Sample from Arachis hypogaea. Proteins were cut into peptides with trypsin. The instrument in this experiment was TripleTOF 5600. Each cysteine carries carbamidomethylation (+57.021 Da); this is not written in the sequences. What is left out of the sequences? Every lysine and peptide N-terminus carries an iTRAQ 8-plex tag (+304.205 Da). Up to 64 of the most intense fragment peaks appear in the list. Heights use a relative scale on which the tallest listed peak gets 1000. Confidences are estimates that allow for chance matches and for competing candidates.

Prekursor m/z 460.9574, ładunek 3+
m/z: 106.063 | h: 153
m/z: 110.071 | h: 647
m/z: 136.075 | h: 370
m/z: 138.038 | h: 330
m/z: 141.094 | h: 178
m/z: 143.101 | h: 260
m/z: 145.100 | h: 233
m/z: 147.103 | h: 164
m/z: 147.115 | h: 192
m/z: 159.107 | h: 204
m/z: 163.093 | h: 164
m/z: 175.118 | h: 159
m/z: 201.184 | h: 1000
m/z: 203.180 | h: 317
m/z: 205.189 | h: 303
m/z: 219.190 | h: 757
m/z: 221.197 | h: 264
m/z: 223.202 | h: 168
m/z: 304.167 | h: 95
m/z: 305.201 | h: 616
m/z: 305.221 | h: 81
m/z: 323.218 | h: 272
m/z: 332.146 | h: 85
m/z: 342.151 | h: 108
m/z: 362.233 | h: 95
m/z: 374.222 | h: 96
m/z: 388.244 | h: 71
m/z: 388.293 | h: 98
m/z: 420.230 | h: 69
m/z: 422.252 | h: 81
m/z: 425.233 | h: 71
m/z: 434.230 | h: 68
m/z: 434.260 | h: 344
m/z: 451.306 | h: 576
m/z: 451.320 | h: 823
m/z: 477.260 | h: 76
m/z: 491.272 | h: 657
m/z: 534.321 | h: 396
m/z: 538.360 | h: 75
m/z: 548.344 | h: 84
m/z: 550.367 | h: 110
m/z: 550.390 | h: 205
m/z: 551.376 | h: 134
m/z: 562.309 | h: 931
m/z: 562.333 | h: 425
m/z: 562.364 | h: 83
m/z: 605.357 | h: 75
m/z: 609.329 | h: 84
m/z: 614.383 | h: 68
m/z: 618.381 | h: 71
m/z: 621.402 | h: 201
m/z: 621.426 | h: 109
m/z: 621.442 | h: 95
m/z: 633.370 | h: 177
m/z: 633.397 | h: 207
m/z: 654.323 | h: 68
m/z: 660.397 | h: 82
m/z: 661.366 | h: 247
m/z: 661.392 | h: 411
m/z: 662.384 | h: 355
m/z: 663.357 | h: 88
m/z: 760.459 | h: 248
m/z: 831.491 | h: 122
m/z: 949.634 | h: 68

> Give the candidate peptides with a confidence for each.
1. EGAVVAVK: 0.99

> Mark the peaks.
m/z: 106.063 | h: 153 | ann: unassigned
m/z: 110.071 | h: 647 | ann: unassigned
m/z: 136.075 | h: 370 | ann: unassigned
m/z: 138.038 | h: 330 | ann: unassigned
m/z: 141.094 | h: 178 | ann: unassigned
m/z: 143.101 | h: 260 | ann: unassigned
m/z: 145.100 | h: 233 | ann: unassigned
m/z: 147.103 | h: 164 | ann: unassigned
m/z: 147.115 | h: 192 | ann: unassigned
m/z: 159.107 | h: 204 | ann: unassigned
m/z: 163.093 | h: 164 | ann: unassigned
m/z: 175.118 | h: 159 | ann: unassigned
m/z: 201.184 | h: 1000 | ann: unassigned
m/z: 203.180 | h: 317 | ann: unassigned
m/z: 205.189 | h: 303 | ann: unassigned
m/z: 219.190 | h: 757 | ann: unassigned
m/z: 221.197 | h: 264 | ann: unassigned
m/z: 223.202 | h: 168 | ann: unassigned
m/z: 304.167 | h: 95 | ann: unassigned
m/z: 305.201 | h: 616 | ann: unassigned
m/z: 305.221 | h: 81 | ann: unassigned
m/z: 323.218 | h: 272 | ann: unassigned
m/z: 332.146 | h: 85 | ann: unassigned
m/z: 342.151 | h: 108 | ann: unassigned
m/z: 362.233 | h: 95 | ann: unassigned
m/z: 374.222 | h: 96 | ann: unassigned
m/z: 388.244 | h: 71 | ann: unassigned
m/z: 388.293 | h: 98 | ann: unassigned
m/z: 420.230 | h: 69 | ann: unassigned
m/z: 422.252 | h: 81 | ann: unassigned
m/z: 425.233 | h: 71 | ann: unassigned
m/z: 434.230 | h: 68 | ann: unassigned
m/z: 434.260 | h: 344 | ann: b1
m/z: 451.306 | h: 576 | ann: unassigned
m/z: 451.320 | h: 823 | ann: y1
m/z: 477.260 | h: 76 | ann: unassigned
m/z: 491.272 | h: 657 | ann: b2
m/z: 534.321 | h: 396 | ann: a3
m/z: 538.360 | h: 75 | ann: unassigned
m/z: 548.344 | h: 84 | ann: unassigned
m/z: 550.367 | h: 110 | ann: unassigned
m/z: 550.390 | h: 205 | ann: y2
m/z: 551.376 | h: 134 | ann: unassigned
m/z: 562.309 | h: 931 | ann: b3
m/z: 562.333 | h: 425 | ann: unassigned
m/z: 562.364 | h: 83 | ann: unassigned
m/z: 605.357 | h: 75 | ann: unassigned
m/z: 609.329 | h: 84 | ann: unassigned
m/z: 614.383 | h: 68 | ann: unassigned
m/z: 618.381 | h: 71 | ann: unassigned
m/z: 621.402 | h: 201 | ann: unassigned
m/z: 621.426 | h: 109 | ann: y3
m/z: 621.442 | h: 95 | ann: unassigned
m/z: 633.370 | h: 177 | ann: unassigned
m/z: 633.397 | h: 207 | ann: unassigned
m/z: 654.323 | h: 68 | ann: unassigned
m/z: 660.397 | h: 82 | ann: unassigned
m/z: 661.366 | h: 247 | ann: unassigned
m/z: 661.392 | h: 411 | ann: b4
m/z: 662.384 | h: 355 | ann: unassigned
m/z: 663.357 | h: 88 | ann: unassigned
m/z: 760.459 | h: 248 | ann: b5
m/z: 831.491 | h: 122 | ann: b6
m/z: 949.634 | h: 68 | ann: unassigned

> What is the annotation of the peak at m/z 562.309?
m/z 562.309 is due to b3, that is, the first 3 residues (EGA), charge 1+.